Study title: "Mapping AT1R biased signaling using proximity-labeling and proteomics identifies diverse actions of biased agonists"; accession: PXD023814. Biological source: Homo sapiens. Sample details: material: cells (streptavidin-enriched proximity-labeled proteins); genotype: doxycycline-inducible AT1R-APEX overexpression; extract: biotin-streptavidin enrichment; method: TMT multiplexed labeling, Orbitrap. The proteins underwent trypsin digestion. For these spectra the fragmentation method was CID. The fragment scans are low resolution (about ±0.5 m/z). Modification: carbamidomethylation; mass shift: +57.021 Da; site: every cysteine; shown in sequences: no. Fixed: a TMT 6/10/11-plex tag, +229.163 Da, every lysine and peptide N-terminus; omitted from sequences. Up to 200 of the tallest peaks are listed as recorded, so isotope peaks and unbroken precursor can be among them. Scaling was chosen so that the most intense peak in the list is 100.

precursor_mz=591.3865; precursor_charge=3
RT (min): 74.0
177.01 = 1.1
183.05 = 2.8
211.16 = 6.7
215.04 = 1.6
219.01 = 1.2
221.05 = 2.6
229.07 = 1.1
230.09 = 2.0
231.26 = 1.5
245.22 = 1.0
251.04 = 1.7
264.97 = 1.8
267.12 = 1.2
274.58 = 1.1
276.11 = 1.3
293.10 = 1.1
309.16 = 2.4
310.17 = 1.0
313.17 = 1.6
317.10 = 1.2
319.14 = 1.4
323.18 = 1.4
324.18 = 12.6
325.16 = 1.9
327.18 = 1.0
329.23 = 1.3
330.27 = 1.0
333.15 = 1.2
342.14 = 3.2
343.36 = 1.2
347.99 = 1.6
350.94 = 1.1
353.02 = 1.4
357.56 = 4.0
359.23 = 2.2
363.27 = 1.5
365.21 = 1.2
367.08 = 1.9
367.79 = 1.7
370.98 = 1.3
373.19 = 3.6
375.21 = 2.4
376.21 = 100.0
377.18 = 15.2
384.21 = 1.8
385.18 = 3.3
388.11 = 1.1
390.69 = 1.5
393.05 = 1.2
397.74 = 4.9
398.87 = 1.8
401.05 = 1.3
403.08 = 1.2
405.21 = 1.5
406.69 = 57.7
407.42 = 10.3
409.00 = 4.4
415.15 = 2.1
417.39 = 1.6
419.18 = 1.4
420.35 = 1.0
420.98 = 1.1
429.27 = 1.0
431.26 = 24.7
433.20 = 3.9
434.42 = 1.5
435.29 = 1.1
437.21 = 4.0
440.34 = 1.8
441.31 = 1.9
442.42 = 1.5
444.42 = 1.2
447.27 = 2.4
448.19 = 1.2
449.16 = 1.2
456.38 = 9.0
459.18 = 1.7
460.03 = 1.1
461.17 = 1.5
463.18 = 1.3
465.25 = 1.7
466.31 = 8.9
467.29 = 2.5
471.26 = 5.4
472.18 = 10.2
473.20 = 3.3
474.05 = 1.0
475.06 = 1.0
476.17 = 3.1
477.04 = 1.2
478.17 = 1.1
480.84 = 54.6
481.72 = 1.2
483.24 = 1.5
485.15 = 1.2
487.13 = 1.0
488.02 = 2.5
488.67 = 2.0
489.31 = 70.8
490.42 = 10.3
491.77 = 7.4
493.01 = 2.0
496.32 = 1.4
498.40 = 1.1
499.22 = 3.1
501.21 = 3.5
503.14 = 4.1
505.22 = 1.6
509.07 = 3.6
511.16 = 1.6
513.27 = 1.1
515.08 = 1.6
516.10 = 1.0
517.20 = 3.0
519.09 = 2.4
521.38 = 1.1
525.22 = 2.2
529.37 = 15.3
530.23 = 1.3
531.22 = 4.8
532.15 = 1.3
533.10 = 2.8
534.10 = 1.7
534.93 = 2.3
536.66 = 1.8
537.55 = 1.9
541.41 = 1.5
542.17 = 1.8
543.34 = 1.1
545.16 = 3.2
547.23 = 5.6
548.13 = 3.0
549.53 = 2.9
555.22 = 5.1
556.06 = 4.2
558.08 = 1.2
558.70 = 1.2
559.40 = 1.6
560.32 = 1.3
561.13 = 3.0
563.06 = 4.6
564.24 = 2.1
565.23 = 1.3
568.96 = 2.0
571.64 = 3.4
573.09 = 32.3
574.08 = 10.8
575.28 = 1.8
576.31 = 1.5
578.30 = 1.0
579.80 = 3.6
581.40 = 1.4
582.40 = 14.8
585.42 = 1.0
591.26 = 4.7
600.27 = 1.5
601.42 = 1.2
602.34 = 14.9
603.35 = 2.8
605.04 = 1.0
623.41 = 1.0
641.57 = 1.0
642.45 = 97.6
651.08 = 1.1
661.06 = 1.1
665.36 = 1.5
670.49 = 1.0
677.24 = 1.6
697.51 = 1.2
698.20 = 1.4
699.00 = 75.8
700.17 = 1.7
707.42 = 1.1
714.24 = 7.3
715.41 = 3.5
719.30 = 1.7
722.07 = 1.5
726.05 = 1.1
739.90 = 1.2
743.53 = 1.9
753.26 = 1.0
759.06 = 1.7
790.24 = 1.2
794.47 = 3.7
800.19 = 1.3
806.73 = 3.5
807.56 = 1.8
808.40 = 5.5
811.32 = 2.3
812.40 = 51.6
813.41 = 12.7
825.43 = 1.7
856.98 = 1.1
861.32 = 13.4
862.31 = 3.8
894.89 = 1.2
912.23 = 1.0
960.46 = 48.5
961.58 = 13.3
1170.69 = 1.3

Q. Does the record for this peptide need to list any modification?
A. No, none to report.

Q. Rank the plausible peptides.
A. QTLAAFVPLLLK
Assignment confidence: 99%

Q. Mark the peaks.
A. y1 +K at 376.21, y2 +L at 489.31, y3 +L at 602.34, y5 +PL at 812.40, y5^2 at 406.69, y6^2 +V at 456.38, b6 at 861.32, b7 +V at 960.46, b7^2 at 480.84, b8^2 +P at 529.37, b10^2 +LL at 642.45, b11^2 +L at 699.00, y2-H2O at 471.26, y5-H2O at 794.47, b3-NH3 at 555.22, b6^2 or a2 at 431.26, y1 iso1 at 377.18, y2 iso1 at 490.42, y3 iso1 at 603.35, y5 iso1 at 813.41, b6 iso1 at 862.31, b7 iso1 at 961.58

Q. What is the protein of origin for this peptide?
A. Condensin complex subunit 1 (NCAPD2, Q15021), residues 1009 to 1020.

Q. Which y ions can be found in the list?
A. y1, y2, y3, y5 and y6.